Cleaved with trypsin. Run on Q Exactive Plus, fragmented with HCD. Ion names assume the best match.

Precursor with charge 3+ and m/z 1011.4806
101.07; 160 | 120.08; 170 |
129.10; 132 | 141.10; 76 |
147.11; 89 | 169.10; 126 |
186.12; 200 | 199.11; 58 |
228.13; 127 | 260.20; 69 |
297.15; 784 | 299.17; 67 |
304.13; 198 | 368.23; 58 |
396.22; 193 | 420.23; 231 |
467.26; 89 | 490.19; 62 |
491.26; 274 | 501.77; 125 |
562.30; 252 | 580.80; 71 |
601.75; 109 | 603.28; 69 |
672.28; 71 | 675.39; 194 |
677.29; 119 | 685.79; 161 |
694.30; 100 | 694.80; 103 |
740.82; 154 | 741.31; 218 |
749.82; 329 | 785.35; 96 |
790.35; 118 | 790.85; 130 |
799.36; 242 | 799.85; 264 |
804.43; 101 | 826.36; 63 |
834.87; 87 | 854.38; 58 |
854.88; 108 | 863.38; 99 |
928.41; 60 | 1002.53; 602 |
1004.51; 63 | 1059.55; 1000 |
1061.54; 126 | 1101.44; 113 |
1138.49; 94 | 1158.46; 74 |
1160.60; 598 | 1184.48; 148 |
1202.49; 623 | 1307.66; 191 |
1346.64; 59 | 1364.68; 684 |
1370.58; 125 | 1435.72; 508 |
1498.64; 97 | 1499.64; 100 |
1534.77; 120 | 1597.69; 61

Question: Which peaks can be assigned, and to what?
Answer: [(1059.55, "y10"), (297.15, "int(PAQ)"), (1364.68, "y13"), (1202.49, "b11"), (1002.53, "y9"), (1160.60, "y11"), (1435.72, "y14"), (749.82, "b14++"), (491.26, "y4"), (799.85, "b15++ isotope"), (562.30, "y5"), (799.36, "b15++"), (420.23, "y3"), (741.31, "b14-NH3++"), (304.13, "b3"), (675.39, "y6"), (396.22, "int(PAQV)"), (1307.66, "y12"), (120.08, "imm F"), (685.79, "b13++"), (101.07, "imm Q"), (740.82, "b14-H2O++"), (1184.48, "b11-H2O"), (129.10, "a2"), (790.85, "b15-NH3++"), (228.13, "int(QV)"), (169.10, "int(PA)"), (501.77, "y9++"), (1370.58, "b13"), (790.35, "b15-H2O++"), (1101.44, "b10"), (601.75, "b11++"), (854.88, "b17-NH3++"), (804.43, "y7"), (1499.64, "b14 isotope"), (863.38, "b17++"), (1498.64, "b14"), (1138.49, "b11-CH4SO"), (147.11, "y1"), (467.26, "int(PAQVA)"), (834.87, "b16++"), (141.10, "int(PA-CO)"), (580.80, "y11++"), (603.28, "b6"), (260.20, "y2"), (299.17, "int(AQV)"), (826.36, "b16-NH3++"), (490.19, "b5"), (928.41, "b18-NH3++"), (854.38, "b17-H2O++"), (199.11, "int(TP)")]

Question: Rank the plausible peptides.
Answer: GVM[Oxidation]ADLSHC[Carbamidomethyl]NTPAQVAGFTGPTELAAC[Carbamidomethyl]LK, 99%

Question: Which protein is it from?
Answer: malate dehydrogenase (AXG93_3756s1060, A0A176VFG8), residues 177 to 205; the same sequence is also encoded elsewhere (other genes: 1).

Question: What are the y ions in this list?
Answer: y1, y2, y3, y4, y5, y6, y7, y9, y10, y11, y12, y13 and y14.

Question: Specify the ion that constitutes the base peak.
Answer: For m/z 1059.55, the assignment is y10: the last 10 residues (GPTELAACLK), charge 1+.